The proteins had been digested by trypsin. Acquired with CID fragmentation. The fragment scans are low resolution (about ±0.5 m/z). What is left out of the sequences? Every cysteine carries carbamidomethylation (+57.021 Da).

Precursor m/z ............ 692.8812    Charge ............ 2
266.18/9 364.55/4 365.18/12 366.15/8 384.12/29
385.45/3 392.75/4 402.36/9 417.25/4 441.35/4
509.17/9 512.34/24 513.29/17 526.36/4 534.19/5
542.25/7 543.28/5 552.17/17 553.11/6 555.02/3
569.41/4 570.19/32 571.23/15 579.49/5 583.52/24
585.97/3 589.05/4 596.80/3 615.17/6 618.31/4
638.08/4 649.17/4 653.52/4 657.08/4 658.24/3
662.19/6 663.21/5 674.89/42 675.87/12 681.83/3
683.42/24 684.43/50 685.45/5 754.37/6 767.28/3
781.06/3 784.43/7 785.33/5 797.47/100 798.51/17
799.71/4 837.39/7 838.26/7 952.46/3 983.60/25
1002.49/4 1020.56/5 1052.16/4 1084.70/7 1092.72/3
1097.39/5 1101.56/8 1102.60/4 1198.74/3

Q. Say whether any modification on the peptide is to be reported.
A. The answer is yes: a heavy SILAC label on K12.

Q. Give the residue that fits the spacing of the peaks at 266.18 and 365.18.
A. Between the peaks lies a gap of 99.00, matching valine (V), for which the residue mass is 99.07.

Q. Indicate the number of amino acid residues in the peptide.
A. The peptide has 12 residues.

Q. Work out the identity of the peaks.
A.
m/z 266.18: y2
m/z 365.18: y3
m/z 384.12: b4-H2O
m/z 512.34: y4
m/z 570.19: b5-H2O
m/z 583.52: y5
m/z 684.43: y6
m/z 685.45: y6+i
m/z 784.43: b7-H2O
m/z 797.47: y7
m/z 798.51: y7+i
m/z 983.60: y8
m/z 1002.49: b9-H2O
m/z 1020.56: b9
m/z 1084.70: y9
m/z 1101.56: b10-H2O
m/z 1198.74: y10

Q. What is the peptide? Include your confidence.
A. EGNTWLTAFVLK(+6), high, 99%

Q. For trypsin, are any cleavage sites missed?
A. Missed sites: 0.